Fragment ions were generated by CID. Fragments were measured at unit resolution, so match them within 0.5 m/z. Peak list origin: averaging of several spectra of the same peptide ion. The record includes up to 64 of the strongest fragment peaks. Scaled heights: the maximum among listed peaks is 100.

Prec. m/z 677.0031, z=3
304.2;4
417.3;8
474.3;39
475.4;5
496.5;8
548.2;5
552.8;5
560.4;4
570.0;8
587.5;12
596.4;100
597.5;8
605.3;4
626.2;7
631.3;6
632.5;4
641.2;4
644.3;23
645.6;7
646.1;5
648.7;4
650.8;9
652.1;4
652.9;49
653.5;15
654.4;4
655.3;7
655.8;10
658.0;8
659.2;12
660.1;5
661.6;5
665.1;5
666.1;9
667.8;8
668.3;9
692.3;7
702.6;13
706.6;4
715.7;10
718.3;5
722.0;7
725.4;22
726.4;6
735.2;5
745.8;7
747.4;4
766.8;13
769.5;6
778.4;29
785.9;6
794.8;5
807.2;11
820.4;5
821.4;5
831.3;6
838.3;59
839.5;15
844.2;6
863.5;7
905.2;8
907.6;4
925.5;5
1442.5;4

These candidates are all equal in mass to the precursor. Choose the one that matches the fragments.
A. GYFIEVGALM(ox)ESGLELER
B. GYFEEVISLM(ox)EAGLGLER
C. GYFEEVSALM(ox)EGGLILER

Answer: B (GYFEEVISLM(ox)EAGLGLER).

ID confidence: almost certain
Assigned peaks:
304.2: y2
417.3: y3
474.3: y4
475.4: y4 isotope
496.5: y9^2
552.8: y10^2
587.5: y5
596.4: y11^2
626.2: b5
644.3: y6
652.9: y12^2
658.0: b11^2
702.6: y13^2
715.7: y7
722.0: b13^2
725.4: b6
726.4: b6 isotope
766.8: y14^2
769.5: b14-18^2
778.4: b14^2
807.2: b15^2
820.4: b7-18
838.3: b7
863.5: b16^2
905.2: y16^2
925.5: b8
1442.5: b13